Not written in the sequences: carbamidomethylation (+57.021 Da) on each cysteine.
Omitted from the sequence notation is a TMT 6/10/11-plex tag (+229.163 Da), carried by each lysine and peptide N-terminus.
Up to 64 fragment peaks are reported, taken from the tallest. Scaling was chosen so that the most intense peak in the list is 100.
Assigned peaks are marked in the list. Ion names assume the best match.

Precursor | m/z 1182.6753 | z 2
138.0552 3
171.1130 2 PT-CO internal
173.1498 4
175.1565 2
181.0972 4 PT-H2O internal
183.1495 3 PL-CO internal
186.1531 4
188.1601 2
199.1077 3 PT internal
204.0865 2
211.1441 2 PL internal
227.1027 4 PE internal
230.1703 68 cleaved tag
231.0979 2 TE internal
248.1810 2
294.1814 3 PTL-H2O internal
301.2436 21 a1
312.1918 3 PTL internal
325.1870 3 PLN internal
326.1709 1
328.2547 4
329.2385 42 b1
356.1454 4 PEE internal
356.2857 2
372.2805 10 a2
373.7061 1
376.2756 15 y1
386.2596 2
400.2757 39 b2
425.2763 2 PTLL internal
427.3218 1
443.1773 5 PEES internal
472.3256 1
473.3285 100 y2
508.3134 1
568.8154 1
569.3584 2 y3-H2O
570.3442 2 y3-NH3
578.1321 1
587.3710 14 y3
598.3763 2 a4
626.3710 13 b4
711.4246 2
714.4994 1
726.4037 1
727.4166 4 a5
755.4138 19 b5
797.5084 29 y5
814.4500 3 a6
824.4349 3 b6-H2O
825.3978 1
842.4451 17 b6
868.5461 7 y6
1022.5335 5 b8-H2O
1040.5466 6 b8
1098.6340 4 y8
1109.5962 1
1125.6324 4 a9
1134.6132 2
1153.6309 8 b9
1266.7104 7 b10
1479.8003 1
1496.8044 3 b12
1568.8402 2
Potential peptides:
1. VAPEESPTLLTEAPLNPK (99%)
Mods: only the fixed ones; Molecular formula: C101[13C]8H180N22[15N]2O33; Mass error: +0.3 ppm; Backbone bonds with an ion: 13 of 17; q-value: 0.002

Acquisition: Sample conditions: organism: Eulimnogammarus verrucosus; material: whole body; setting: lake littoral, field collected. Enzyme used for proteolysis: trypsin. These spectra were measured on Q Exactive HF. The software merged each recognised isotope cluster into one peak at charge 1.